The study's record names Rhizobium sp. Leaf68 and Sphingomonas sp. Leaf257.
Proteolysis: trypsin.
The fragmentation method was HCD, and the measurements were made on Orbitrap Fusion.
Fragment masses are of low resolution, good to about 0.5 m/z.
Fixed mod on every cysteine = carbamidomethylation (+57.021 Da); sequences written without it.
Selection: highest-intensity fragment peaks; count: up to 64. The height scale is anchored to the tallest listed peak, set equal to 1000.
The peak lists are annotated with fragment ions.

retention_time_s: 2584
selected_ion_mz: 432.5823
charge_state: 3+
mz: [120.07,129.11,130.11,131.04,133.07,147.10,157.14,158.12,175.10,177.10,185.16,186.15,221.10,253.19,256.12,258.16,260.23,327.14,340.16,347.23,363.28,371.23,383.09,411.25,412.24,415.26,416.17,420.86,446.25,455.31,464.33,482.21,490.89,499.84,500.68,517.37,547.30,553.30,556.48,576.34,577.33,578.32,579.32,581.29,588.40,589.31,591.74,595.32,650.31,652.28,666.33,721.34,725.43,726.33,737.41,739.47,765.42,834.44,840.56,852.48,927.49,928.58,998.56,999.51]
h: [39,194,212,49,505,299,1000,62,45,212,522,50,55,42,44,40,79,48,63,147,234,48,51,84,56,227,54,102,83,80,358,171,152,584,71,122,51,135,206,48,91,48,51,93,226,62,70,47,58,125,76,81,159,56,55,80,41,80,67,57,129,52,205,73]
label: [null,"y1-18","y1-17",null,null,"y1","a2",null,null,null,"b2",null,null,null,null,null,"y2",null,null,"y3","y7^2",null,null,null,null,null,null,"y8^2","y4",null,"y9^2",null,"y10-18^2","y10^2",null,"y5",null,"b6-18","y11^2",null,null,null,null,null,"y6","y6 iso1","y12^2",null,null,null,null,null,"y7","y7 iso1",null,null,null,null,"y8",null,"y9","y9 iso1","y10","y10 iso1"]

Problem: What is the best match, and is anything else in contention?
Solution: IAIASDHAAVSLK 0.99

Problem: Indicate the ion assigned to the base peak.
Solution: The ion at m/z 157.14 is a2, corresponding to the first 2 residues (IA), charge 1+, minus CO.

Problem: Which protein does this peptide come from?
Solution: Ribose 5-phosphate isomerase B (rpiB, A0ABU5LMY2, Sphingomonas sanguinis), residues 3 to 15 (shared; other genes: 3).